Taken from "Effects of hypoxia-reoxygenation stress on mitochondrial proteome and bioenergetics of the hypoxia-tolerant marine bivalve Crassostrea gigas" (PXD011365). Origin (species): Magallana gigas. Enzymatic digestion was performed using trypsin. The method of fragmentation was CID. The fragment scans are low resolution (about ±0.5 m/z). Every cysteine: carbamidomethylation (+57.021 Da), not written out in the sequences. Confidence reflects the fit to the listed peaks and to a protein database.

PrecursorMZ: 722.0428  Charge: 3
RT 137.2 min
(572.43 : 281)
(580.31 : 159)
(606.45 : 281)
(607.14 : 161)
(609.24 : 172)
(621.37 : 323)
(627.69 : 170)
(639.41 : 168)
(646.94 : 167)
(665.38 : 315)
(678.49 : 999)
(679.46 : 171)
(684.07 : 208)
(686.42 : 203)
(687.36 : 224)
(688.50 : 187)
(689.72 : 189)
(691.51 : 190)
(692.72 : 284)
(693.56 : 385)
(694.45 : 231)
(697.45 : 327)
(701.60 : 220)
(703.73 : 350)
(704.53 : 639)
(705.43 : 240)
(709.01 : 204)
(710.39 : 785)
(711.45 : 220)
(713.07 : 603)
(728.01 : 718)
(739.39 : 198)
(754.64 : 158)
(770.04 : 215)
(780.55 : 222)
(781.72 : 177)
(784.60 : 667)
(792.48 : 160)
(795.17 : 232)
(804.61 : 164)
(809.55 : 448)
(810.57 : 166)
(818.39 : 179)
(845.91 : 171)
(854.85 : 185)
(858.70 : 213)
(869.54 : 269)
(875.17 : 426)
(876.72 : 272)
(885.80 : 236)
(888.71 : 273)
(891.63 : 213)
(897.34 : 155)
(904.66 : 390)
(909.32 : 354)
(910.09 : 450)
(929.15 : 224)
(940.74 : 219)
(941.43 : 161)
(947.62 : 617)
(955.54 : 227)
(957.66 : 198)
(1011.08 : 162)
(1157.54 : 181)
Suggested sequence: NNVVGIIVPDPEVMPGWAEK [fairly high]
Calculated monoisotopic mass: 2163.1034 Da | Error: +1.5 ppm | Cleavages seen: 7 of 19 | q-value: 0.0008 | Neutral mass: 2163.107 Da
Fragment ions:
(572.43 : 281) "?"
(580.31 : 159) "?"
(606.45 : 281) "?"
(607.14 : 161) "?"
(609.24 : 172) "?"
(621.37 : 323) "?"
(627.69 : 170) "?"
(639.41 : 168) "?"
(646.94 : 167) "?"
(665.38 : 315) "?"
(678.49 : 999) "y12^2"
(679.46 : 171) "?"
(684.07 : 208) "?"
(686.42 : 203) "?"
(687.36 : 224) "y6"
(688.50 : 187) "?"
(689.72 : 189) "?"
(691.51 : 190) "?"
(692.72 : 284) "?"
(693.56 : 385) "?"
(694.45 : 231) "?"
(697.45 : 327) "?"
(701.60 : 220) "?"
(703.73 : 350) "?"
(704.53 : 639) "?"
(705.43 : 240) "?"
(709.01 : 204) "?"
(710.39 : 785) "b7"
(711.45 : 220) "b7+i"
(713.07 : 603) "?"
(728.01 : 718) "y13^2"
(739.39 : 198) "b14^2"
(754.64 : 158) "?"
(770.04 : 215) "?"
(780.55 : 222) "?"
(781.72 : 177) "?"
(784.60 : 667) "y14^2"
(792.48 : 160) "b8-17"
(795.17 : 232) "?"
(804.61 : 164) "?"
(809.55 : 448) "b8"
(810.57 : 166) "b8+i"
(818.39 : 179) "y7"
(845.91 : 171) "?"
(854.85 : 185) "?"
(858.70 : 213) "?"
(869.54 : 269) "y16^2"
(875.17 : 426) "?"
(876.72 : 272) "?"
(885.80 : 236) "?"
(888.71 : 273) "?"
(891.63 : 213) "?"
(897.34 : 155) "?"
(904.66 : 390) "?"
(909.32 : 354) "b17^2"
(910.09 : 450) "?"
(929.15 : 224) "?"
(940.74 : 219) "?"
(941.43 : 161) "?"
(947.62 : 617) "?"
(955.54 : 227) "?"
(957.66 : 198) "?"
(1011.08 : 162) "?"
(1157.54 : 181) "?"